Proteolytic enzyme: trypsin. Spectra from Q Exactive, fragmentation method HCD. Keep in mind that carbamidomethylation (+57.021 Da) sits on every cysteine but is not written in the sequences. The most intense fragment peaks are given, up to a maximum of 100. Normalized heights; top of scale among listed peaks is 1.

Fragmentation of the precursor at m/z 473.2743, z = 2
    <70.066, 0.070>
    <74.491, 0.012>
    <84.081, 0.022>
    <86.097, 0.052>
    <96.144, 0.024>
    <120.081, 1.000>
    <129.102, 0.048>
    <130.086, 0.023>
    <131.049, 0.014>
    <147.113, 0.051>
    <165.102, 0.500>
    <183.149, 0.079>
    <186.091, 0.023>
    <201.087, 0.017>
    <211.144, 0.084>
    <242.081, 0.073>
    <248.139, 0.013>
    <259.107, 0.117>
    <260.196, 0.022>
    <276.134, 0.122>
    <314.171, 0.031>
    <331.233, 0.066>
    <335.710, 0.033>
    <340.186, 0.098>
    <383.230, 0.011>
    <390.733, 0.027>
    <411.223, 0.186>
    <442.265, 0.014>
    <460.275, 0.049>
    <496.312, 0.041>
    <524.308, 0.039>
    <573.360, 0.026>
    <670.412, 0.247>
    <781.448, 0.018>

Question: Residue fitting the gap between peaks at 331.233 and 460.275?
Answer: Between the peaks lies a gap of 129.042, matching glutamate (E), for which the residue mass is 129.043.

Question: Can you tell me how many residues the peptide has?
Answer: Residues: 8.

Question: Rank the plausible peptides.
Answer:
1) FQPLEALK (very high, 99%)

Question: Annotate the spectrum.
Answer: 70.066 is imm(P), 84.081 is imm(K-NH3), 86.097 is imm(L/I), 120.081 is imm(F), 129.102 is y_1-H2O, 130.086 is y_1-NH3, 147.113 is y_1, 183.149 is int(PL-CO), 201.087 is int(EA), 211.144 is int(PL), 248.139 is a_2, 259.107 is b_2-NH3, 260.196 is y_2, 276.134 is b_2, 314.171 is int(LEA), 331.233 is y_3, 335.710 is y_6^2, 340.186 is int(PLE), 390.733 is y_7-H2O^2, 411.223 is int(PLEA), 442.265 is y_4-H2O, 460.275 is y_4, 524.308 is int(PLEAL), 573.360 is y_5, 670.412 is y_6, 781.448 is y_7-NH3

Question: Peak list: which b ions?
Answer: b2.

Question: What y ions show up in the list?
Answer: y1, y2, y3, y4, y5 and y6.

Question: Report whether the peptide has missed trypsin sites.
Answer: No, none.

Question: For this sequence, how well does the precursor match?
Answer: m/z (calc) = 473.2738; error = +1.0 ppm.